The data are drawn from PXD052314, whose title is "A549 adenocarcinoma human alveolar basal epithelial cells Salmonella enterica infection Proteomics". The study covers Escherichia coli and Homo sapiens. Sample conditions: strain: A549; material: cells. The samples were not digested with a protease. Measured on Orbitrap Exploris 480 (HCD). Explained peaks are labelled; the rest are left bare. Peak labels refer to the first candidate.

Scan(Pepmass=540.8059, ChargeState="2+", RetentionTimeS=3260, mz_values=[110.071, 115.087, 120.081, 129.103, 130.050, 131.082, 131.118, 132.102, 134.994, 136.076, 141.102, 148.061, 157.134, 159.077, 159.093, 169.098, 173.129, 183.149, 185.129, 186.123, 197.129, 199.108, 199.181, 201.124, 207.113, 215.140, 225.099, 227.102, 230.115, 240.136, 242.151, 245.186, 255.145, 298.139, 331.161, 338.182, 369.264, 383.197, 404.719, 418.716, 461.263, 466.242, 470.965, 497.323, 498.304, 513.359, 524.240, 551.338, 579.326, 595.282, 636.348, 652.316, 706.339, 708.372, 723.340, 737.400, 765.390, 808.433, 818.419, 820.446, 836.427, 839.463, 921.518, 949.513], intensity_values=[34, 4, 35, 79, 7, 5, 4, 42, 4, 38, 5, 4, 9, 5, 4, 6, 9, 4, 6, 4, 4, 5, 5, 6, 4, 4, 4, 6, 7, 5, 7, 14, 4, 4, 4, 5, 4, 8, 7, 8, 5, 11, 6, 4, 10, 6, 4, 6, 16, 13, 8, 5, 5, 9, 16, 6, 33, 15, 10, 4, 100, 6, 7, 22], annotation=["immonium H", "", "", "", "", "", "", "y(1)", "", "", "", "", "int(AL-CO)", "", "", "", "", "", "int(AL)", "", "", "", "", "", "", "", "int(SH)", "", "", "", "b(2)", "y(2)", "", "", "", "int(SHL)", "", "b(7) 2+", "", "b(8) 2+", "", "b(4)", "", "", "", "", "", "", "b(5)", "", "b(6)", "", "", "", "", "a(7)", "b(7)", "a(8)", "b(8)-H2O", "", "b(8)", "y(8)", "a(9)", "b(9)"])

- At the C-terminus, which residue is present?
  Leucine or isoleucine, L/I.

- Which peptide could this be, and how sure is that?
  IQSHLGEALI
How sure: 99%

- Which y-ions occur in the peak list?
  y1, y2 and y8.

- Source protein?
  Phosphomannomutase 2 (PMM2, O15305, Homo sapiens), residues 87 to 96.